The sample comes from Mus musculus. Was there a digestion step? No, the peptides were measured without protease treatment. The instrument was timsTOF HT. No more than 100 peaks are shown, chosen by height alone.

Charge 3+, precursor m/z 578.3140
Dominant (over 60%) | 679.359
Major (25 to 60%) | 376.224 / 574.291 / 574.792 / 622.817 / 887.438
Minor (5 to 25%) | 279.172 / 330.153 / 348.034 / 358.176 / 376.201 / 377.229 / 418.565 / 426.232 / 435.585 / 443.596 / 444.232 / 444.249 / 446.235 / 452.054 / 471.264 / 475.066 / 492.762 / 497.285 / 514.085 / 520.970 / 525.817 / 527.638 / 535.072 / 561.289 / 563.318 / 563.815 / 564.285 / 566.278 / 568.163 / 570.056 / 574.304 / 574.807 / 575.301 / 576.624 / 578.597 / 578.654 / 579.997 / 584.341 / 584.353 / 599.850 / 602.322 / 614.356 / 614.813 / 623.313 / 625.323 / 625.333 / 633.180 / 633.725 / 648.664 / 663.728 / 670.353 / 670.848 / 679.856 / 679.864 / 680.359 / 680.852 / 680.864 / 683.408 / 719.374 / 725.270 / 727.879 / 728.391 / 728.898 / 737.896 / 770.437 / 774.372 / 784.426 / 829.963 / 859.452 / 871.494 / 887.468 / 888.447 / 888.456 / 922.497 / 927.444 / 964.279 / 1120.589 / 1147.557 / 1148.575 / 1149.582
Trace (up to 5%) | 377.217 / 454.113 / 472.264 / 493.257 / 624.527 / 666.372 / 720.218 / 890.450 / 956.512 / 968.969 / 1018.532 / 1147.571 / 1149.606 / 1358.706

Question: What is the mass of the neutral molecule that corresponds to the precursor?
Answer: Subtract 1.00728 from the m/z and multiply the result by 3: 1731.920 Da.

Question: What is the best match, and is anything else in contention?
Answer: MTHRTFIPYPLPLF
How sure: 0.99

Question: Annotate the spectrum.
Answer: {"279.17": "y(2)+", "376.22": "y(3)+", "774.37": "b(6)+", "887.47": "b(7)+", "444.23": "b(7)++", "492.76": "b(8)++", "1147.57": "b(9)+", "574.29": "b(9)++", "622.82": "b(10)++", "679.36": "b(11)++", "727.88": "b(12)++", "784.43": "b(13)++", "670.35": "b(11)-H2O++", "670.85": "b(11)-NH3++", "719.37": "b(12)-NH3++", "358.18": "internal PYP", "471.26": "internal IPYP", "377.23": "y(3)+ M+1", "472.26": "internal IPYP M+1", "574.79": "b(9)++ M+1", "623.31": "b(10)++ M+1", "679.86": "b(11)++ M+1", "679.86": "b(11)++ M+1", "680.36": "b(11)++ M+2", "680.86": "b(11)++ M+3"}

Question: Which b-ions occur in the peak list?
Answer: b6, b7, b8, b9, b10, b11, b12 and b13.